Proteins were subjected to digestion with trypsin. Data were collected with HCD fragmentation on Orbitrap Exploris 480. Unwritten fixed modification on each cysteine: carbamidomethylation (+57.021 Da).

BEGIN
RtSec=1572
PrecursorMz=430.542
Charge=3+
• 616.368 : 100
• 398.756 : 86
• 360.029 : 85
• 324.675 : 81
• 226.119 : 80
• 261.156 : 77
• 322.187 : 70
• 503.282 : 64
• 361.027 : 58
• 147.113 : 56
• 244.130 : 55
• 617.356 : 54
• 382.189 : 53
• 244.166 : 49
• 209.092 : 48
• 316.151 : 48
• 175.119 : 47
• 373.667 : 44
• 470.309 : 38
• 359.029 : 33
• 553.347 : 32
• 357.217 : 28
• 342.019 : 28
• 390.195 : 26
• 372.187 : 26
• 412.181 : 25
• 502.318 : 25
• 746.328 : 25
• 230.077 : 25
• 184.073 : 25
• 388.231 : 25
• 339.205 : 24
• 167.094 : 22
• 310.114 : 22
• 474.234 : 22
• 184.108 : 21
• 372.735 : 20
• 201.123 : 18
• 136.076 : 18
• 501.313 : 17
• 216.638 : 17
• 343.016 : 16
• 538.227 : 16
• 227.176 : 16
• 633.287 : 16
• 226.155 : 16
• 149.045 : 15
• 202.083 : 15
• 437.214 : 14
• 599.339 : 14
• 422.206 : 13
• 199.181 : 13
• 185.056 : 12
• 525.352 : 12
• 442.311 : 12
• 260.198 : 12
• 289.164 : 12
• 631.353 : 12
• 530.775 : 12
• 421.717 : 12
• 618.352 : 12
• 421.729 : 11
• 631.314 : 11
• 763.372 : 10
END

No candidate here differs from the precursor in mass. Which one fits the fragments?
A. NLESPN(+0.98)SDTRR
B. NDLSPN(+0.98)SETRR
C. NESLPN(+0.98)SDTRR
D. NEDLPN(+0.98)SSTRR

Candidate B, NDLSPN(+0.98)SETRR.

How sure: very strong, 99%
Fragment matches: 175.119 -> y1, 202.083 -> a2, 216.638 -> y3++, 230.077 -> b2, 324.675 -> y5++, 382.189 -> y6++, 412.181 -> b4-H2O, 422.206 -> y7-NH3++, 474.234 -> y8++, 530.775 -> y9++, 631.314 -> y5-NH3, 763.372 -> y6